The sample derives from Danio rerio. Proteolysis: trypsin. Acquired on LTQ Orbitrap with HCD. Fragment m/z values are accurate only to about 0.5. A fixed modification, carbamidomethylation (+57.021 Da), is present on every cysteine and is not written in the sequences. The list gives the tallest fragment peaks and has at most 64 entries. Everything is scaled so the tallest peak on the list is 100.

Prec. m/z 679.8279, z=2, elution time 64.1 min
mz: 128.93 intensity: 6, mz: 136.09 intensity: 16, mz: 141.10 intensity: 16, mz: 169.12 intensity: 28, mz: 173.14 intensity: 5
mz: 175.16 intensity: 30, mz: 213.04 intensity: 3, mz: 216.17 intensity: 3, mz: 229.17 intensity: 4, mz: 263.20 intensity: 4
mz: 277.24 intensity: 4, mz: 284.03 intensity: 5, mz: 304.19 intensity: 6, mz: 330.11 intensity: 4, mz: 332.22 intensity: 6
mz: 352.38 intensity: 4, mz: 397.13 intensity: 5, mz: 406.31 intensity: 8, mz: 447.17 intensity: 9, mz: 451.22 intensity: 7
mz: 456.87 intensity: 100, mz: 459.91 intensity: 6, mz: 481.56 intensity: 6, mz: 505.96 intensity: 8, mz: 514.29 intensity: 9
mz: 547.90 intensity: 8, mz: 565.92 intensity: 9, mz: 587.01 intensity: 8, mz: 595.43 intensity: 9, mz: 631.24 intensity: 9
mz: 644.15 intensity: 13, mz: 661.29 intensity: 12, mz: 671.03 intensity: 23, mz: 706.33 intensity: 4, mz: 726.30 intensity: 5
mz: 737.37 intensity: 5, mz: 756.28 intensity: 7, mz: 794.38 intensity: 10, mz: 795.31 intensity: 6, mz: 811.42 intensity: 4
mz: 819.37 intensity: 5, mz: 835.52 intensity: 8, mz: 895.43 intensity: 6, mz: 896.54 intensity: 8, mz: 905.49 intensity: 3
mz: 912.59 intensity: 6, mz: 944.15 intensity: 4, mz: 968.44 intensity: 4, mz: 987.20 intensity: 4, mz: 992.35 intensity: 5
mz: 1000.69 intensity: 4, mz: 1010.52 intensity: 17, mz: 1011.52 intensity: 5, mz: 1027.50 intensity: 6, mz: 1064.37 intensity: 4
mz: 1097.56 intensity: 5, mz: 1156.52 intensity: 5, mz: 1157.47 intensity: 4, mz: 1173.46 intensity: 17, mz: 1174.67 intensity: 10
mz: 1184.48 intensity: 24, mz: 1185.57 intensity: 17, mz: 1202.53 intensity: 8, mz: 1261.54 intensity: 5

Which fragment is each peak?
175.16: y(1) +R; 451.22: y(3) +FE; 811.42: y(6) +GFR; 406.31: y(6)++; 912.59: y(7) +T; 456.87: y(7)++; 514.29: y(8)++ +D; 1261.54: y(10) +AY; 631.24: y(10)++; 169.12: b(2) +(+26)-AA; 332.22: b(3) +Y; 447.17: b(4) +D; 1184.48: b(10); 737.37: y(5)-NH3; 794.38: y(6)-NH3; 895.43: y(7)-NH3; 1010.52: y(8)-NH3; 1173.46: y(9)-NH3; 141.10: a(2); 1156.52: a(10); 671.03: parent-H2O++; 136.09: immonium Y; 795.31: y(6)-NH3 13C; 1011.52: y(8)-NH3 13C; 1185.57: b(10) 13C

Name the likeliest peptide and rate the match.
1) (+26)-AAYDTGFRFER - fairly confident